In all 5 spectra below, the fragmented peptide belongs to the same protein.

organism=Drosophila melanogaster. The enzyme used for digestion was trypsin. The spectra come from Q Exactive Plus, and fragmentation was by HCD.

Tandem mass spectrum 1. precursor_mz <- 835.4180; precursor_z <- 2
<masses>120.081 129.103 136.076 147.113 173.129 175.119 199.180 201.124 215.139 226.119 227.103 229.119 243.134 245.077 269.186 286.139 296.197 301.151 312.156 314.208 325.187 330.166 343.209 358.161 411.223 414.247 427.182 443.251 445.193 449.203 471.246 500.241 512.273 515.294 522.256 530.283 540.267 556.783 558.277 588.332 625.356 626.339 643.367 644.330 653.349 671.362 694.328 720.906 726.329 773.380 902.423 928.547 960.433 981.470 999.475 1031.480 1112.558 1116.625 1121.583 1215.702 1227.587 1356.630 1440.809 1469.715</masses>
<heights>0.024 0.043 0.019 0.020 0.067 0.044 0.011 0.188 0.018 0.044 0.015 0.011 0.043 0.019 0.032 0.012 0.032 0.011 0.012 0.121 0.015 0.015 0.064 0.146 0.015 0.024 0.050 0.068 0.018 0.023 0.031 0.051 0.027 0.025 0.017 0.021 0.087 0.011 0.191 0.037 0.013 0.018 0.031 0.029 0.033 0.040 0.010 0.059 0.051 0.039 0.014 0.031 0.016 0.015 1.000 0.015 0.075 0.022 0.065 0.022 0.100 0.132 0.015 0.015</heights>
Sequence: SLIEDIPEEETAPAR 99%
Assigned peaks: {"y1": 175.119, "y3": 343.209, "y4": 414.247, "y5": 515.294, "y7": 773.380, "y8": 902.423, "y9": 999.475, "y9 2+": 500.241, "y10": 1112.558, "y10 2+": 556.783, "y11": 1227.587, "y12": 1356.630, "y13": 1469.715, "b2": 201.124, "b3": 314.208, "b4": 443.251, "b5": 558.277, "b6": 671.362, "y9-H2O": 981.470, "b3-H2O": 296.197, "b5-H2O": 540.267, "b6-H2O": 653.349, "a2": 173.129, "a5": 530.283, "a6": 643.367, "internal-IE-CO": 215.139, "internal-PE": 227.103, "internal-DI": 229.119, "internal-IE": 243.134, "internal-ED": 245.077, "internal-IED": 358.161, "internal-LIED": 471.246}

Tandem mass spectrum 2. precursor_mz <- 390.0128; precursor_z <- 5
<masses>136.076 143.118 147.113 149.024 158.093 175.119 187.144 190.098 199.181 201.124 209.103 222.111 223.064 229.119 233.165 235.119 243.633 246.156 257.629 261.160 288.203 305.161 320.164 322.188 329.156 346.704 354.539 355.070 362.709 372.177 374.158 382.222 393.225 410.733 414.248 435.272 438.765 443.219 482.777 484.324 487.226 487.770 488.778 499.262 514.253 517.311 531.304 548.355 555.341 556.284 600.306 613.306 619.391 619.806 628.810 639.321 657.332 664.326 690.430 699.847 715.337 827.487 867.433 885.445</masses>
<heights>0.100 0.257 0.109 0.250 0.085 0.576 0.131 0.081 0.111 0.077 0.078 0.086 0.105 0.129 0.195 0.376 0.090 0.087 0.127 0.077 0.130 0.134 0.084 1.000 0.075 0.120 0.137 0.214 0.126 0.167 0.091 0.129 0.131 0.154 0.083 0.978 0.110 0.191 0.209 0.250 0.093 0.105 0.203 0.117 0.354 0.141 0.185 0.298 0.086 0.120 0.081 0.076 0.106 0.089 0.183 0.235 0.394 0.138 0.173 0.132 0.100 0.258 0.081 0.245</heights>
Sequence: GLRGDGTLDPHHAAILFR 99%
Assigned peaks: {"y1": 175.119, "y2": 322.188, "y3": 435.272, "y4": 548.355, "y5": 619.391, "y6": 690.430, "y7": 827.487, "y7 2+": 414.248, "y8 2+": 482.777, "y9 2+": 531.304, "y9 3+": 354.539, "b5": 499.262, "b6": 556.284, "b7": 657.332, "b9": 885.445, "b12 2+": 628.810, "b13 2+": 664.326, "b14 2+": 699.847, "y1-NH3": 158.093, "y2-NH3": 305.161, "b7-H2O": 639.321, "b7-H2O 2+": 320.164, "b9-H2O": 867.433, "b12-H2O 2+": 619.806, "a2": 143.118, "internal-LD-CO": 201.124, "internal-HA": 209.103, "internal-LD": 229.119, "internal-LF-CO": 233.165, "internal-PH": 235.119, "internal-LF": 261.160, "internal-RGD": 329.156, "internal-PHH": 372.177, "internal-HAAI": 393.225, "internal-PHHAA": 514.253}

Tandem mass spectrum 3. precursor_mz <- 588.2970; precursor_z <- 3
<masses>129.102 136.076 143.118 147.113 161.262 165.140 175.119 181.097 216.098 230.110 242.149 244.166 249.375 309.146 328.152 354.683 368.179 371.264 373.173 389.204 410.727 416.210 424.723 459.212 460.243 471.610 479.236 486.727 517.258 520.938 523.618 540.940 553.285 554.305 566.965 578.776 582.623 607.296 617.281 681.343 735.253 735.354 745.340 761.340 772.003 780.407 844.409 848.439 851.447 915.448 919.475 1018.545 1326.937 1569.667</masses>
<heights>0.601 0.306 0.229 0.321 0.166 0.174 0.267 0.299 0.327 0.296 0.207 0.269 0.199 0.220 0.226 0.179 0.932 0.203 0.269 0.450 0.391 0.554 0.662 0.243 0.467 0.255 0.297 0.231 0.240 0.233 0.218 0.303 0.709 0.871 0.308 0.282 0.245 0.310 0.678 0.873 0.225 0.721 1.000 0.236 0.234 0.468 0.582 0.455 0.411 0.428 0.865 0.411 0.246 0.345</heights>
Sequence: AAAHQQQLAVQSAHM[+15.9949]R 99%
Assigned peaks: {"y1": 175.119, "y3": 459.212, "y3 2+": 230.110, "y5": 617.281, "y5 2+": 309.146, "y6": 745.340, "y6 2+": 373.173, "y7": 844.409, "y8": 915.448, "y13 3+": 517.258, "y14 3+": 540.940, "b5": 479.236, "b6": 607.296, "b7": 735.354, "b7 2+": 368.179, "b8": 848.439, "b8 2+": 424.723, "b9": 919.475, "b9 2+": 460.243, "b10": 1018.545, "y5-CH4SO": 553.285, "y6-CH4SO": 681.343, "y7-CH4SO": 780.407, "y8-CH4SO": 851.447, "b8-NH3 2+": 416.210, "precursor-CH4SO 3+": 566.965, "precursor-NH3 3+": 582.623, "internal-QS": 216.098, "internal-QL": 242.149}

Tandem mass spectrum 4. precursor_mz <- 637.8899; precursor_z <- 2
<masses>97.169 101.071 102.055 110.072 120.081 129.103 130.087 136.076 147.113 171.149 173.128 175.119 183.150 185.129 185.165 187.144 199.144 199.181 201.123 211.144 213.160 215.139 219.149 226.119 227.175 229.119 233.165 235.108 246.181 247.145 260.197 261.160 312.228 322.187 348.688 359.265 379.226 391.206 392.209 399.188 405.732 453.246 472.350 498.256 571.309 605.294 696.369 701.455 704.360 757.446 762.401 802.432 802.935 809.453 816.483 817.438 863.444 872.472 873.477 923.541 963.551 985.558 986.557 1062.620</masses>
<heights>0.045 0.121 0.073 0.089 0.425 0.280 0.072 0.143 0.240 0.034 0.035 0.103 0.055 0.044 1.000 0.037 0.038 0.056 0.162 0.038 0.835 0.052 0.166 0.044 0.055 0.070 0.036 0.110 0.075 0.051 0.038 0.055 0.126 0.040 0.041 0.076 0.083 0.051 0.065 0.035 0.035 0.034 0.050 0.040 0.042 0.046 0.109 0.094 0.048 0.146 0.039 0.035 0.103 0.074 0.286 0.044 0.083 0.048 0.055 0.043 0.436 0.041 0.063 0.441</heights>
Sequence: LVVFDTQLLVK 99%
Assigned peaks: {"y1": 147.113, "y2": 246.181, "y3": 359.265, "y4": 472.350, "y6": 701.455, "y7": 816.483, "y8": 963.551, "y9": 1062.620, "b2": 213.160, "b3": 312.228, "y1-H2O": 129.103, "y1-NH3": 130.087, "a2": 185.165, "internal-VV-CO": 171.149, "internal-VV": 199.144, "internal-LL-CO": 199.181, "internal-VF-CO": 219.149, "internal-LL": 227.175, "internal-VF": 247.145, "imm Q": 101.071, "imm F": 120.081}

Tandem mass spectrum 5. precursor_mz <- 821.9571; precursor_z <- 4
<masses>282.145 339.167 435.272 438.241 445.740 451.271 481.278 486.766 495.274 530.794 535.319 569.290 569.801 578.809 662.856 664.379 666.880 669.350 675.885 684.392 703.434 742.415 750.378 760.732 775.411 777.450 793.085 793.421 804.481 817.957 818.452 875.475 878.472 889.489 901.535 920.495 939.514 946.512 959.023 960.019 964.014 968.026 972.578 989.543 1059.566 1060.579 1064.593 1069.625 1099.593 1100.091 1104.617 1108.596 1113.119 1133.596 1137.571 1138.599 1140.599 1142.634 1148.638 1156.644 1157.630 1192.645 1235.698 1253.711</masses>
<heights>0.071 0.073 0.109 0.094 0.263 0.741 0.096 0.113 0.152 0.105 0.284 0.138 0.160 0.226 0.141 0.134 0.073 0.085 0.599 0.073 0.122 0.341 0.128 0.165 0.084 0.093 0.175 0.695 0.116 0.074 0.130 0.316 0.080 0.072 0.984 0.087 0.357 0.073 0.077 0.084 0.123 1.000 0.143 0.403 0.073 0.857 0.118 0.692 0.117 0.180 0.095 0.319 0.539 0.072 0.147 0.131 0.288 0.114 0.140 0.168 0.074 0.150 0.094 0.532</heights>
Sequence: ALLHTQEPVAPPSRPSPVGPPSPAPTSSVIVAK 99%
Assigned peaks: {"y7": 703.434, "y8": 804.481, "y9": 901.535, "y9 2+": 451.271, "y10": 972.578, "y11": 1069.625, "y11 2+": 535.319, "y13": 1253.711, "y14 2+": 675.885, "y22 2+": 1064.593, "y23 2+": 1113.119, "y23 3+": 742.415, "y24 2+": 1148.638, "b4": 435.272, "b6": 664.379, "b7": 793.421, "b8 2+": 445.740, "b9": 989.543, "b9 2+": 495.274, "b10": 1060.579, "b10 2+": 530.794, "b11": 1157.630, "b18 2+": 939.514, "b19 2+": 968.026, "b22 2+": 1108.596, "b24 2+": 1192.645, "y13-H2O": 1235.698, "y14-H2O 2+": 666.880, "b7-H2O": 775.411, "b9-NH3 2+": 486.766, "b11-NH3": 1140.599, "b19-H2O 2+": 959.023, "b22-H2O 2+": 1099.593, "b22-NH3 2+": 1100.091, "internal-PPS": 282.145, "internal-GPPS": 339.167}

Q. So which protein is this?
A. LD22662p (SNF4Agamma, Q9VDD2).

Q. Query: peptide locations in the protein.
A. ALLHTQEPVAPPSRPSPVGPPSPAPTSSVIVAK (299-331), AAAHQQQLAVQSAHMR (845-860), GLRGDGTLDPHHAAILFR (879-896), LVVFDTQLLVK (943-953), SLIEDIPEEETAPAR (1272-1286).

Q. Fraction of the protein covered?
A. Of 1400 residues, they cover 93 (7%).